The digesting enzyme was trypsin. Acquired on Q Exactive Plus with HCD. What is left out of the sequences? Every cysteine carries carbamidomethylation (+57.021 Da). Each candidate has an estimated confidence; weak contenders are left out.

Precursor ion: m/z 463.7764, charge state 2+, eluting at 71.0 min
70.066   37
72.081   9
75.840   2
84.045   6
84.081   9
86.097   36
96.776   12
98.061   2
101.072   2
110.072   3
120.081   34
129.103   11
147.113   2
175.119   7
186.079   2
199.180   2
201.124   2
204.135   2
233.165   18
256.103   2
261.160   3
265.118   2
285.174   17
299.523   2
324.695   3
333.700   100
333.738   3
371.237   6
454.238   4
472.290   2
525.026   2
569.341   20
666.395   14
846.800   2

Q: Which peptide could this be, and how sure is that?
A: FLPPTPVR [very high]

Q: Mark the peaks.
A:
333.70: y6 2+
70.07: imm P
86.10: imm L/I
120.08: imm F
569.34: y5
233.17: a2
285.17: y5 2+
666.40: y6
72.08: imm V
175.12: y1
371.24: y3
324.70: y6-H2O 2+
261.16: b2
472.29: y4

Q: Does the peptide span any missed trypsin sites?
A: None.

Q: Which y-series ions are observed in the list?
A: y1, y3, y4, y5 and y6.

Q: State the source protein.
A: RNA polymerase-associated protein RapA (rapA, P60241, Escherichia coli), residues 835 to 842.